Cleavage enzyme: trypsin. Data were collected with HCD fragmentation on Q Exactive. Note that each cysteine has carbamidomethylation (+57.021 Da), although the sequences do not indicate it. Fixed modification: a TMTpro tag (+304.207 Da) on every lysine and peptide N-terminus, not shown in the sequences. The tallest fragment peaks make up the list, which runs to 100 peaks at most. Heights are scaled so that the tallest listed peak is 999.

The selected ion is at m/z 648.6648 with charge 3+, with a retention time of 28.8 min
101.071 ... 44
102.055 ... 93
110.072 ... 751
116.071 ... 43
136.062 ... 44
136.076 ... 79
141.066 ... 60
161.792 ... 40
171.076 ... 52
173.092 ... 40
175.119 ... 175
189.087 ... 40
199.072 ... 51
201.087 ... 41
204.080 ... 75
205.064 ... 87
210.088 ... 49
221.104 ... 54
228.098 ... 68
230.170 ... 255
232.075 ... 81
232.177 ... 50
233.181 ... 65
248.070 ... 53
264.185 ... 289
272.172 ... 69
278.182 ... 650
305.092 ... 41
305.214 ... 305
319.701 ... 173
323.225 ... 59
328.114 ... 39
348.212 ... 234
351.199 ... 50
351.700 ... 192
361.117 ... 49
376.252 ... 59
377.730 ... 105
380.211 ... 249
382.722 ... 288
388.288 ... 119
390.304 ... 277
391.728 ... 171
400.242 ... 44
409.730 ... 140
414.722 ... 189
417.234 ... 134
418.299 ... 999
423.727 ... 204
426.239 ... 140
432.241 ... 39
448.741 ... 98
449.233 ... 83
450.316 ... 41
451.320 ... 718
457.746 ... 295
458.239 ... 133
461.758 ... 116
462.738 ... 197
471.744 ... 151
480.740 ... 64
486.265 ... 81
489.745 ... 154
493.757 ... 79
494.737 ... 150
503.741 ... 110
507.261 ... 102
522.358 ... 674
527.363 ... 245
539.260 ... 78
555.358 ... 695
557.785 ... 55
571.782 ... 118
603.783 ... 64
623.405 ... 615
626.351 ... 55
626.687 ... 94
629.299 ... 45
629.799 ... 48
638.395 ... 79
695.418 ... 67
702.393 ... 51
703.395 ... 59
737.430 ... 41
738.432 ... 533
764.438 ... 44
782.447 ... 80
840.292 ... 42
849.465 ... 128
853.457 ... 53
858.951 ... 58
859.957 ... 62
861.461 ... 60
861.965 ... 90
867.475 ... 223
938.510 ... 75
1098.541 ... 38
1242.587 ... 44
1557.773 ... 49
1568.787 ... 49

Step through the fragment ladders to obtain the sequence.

The 3+ precursor ion, m/z 648.6648, has neutral mass 1942.973 Da.

y series (read from the C-terminus; start 19.018, water plus a proton):
y1 451.320: +432.302 = K(+304.21)
y2 522.358: +71.038 = A
y3 623.405: +101.047 = T
y4 738.432: +115.027 = a gap consistent with D
y5 867.475: +129.043 = E
y6 938.510: +71.035 = A
y7 1098.541: +160.031 = C(+57.02)
y9 1242.587: +144.046 = possibly G + S (order not shown)
Last y ion to MH+: 701.39 = an unresolved gap

For the b series, read from the N-terminus and start from a proton (1.007):
b1 418.299: +417.292 = L/I with the terminal +304.21
b2 555.358: +137.059 = H
b3 702.393: +147.035 = M(+15.99)

Reading, N- to C-terminus: LHM(+15.99){144.046}CAE{115.027}TAK (unresolved stretches are given as masses). I and L are not distinguished.

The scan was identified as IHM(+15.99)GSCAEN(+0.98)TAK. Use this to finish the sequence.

GS accounts for the 144.046 gap (calc. 144.053).
N(+0.98) accounts for the 115.027 gap (calc. 115.027).
Peptide mass: 1942.974 Da (calculated).

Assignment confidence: 0.99
Labelled peaks:
451.320,y1
522.358,y2
623.405,y3
738.432,y4
867.475,y5
938.510,y6
1098.541,y7
1242.587,y9
418.299,b1
555.358,b2
278.182,b2^2
702.393,b3
351.700,b3^2
380.211,b4^2
423.727,b5^2
503.741,b6^2
539.260,b7^2
603.783,b8^2
849.465,y5-18
638.395,b3-64
695.418,b4-64
782.447,b5-64
414.722,b5-18^2
494.737,b6-18^2
390.304,a1
527.363,a2
173.092,int. TA
201.087,int. AE
204.080,int. CA-28
205.064,int. M(+15.99)G
232.075,int. CA
248.070,int. SC
305.092,int. GSC
361.117,int. CAE
102.055,immonium E
110.072,immonium H
305.214,cleaved tag